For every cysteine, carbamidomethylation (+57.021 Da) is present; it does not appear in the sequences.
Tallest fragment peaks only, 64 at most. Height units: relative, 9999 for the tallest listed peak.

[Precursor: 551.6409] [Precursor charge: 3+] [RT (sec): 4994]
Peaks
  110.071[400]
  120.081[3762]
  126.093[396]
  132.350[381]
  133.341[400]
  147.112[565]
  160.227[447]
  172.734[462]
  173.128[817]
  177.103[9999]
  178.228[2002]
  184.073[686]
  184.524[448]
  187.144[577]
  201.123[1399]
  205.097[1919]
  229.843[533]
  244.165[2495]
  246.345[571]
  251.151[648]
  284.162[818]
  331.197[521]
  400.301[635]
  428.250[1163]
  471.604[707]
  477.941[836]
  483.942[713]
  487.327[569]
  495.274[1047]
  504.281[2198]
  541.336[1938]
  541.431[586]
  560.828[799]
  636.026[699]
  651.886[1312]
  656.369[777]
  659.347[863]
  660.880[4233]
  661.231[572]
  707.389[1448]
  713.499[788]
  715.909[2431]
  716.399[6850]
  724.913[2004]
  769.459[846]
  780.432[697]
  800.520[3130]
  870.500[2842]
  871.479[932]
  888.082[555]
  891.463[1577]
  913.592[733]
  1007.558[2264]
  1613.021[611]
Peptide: GFQSLIHTLDLPSPK (probable, 90%) or GFQSLLHTLDLPSPK (unlikely, 10%)
The sequence fits with Ile and with Leu.
Modifications: none | Chemical formula: C76H121N19O22 | Mass error: +4.5 ppm | Matched intensity: 69% | Bonds covered: 12 of 14 | Residues whose order the peaks leave open: G1-F2, S4-L5
Marked peaks (best match):
* 177.103 = a2+
* 716.399 = y13-NH3++
* 660.880 = y12++
* 120.081 = imm(F)
* 870.500 = y8+
* 244.165 = y2+
* 715.909 = y13-H2O++
* 1007.558 = y9+
* 504.281 = y9++
* 724.913 = y13++
* 541.336 = y5+
* 205.097 = b2+
* 201.123 = internal SL
* 651.886 = y12-H2O++
* 428.250 = y4+
* 495.274 = y9-H2O++
* 769.459 = y7+
* 173.128 = internal SL-CO
* 560.828 = y10++
* 656.369 = y6+
* 251.151 = internal IH
* 147.112 = y1+
* 331.197 = y3+
* 110.071 = imm(H)

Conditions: Taxonomy: Mus musculus. Sample details: strain: MIN6; material: small extracellular vesicles from beta cells. Protease used: trypsin. MS2 spectra: HCD, acquired on Orbitrap Fusion Lumos.